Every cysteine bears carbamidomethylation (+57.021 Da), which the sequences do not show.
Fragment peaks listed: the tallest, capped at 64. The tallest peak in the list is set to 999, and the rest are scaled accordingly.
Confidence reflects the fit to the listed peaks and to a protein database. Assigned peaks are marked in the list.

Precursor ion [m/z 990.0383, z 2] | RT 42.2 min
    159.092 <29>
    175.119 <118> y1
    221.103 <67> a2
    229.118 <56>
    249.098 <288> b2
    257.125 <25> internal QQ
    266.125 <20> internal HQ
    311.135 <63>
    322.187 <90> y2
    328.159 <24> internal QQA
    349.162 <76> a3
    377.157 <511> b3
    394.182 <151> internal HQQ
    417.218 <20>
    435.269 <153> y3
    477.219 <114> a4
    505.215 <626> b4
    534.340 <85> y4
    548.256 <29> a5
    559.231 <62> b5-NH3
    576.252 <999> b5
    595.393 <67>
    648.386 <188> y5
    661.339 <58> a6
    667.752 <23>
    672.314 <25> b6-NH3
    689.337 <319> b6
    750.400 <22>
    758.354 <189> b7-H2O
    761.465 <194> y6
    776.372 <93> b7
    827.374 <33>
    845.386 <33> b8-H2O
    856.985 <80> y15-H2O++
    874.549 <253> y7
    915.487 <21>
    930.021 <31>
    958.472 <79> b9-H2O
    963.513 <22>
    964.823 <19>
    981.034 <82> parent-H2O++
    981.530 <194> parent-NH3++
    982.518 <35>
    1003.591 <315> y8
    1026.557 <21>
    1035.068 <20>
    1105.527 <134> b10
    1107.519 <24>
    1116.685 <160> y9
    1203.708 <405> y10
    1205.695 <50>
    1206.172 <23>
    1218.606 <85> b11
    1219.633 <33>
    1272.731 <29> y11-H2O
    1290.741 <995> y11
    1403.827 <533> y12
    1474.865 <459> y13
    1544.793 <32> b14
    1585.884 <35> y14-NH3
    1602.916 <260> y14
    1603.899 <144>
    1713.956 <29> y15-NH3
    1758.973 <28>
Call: [Gln->pyro-Glu]-QHQQALSSLELLNVLFR
Estimated confidence: 99%
Lower-ranked matches: none close
Molecular formula: C89H143N25O26
Theoretical neutral mass: 1978.0636 Da
Mass error: -0.8 ppm
Protein: Myb-binding protein 1A (MYBBP1A, Q9BQG0)
Precursor neutral mass: 1978.062 Da
Stretches of unproven order: Q1-H2

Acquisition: The sample was prepared from Homo sapiens. Recorded for this sample: run type: fraction series; strain: Hep3B; material: cells; health: hepatocellular carcinoma; method: Q Exactive, data-dependent LC-MS/MS; fraction: fraction 21. Fragment ions were generated by HCD.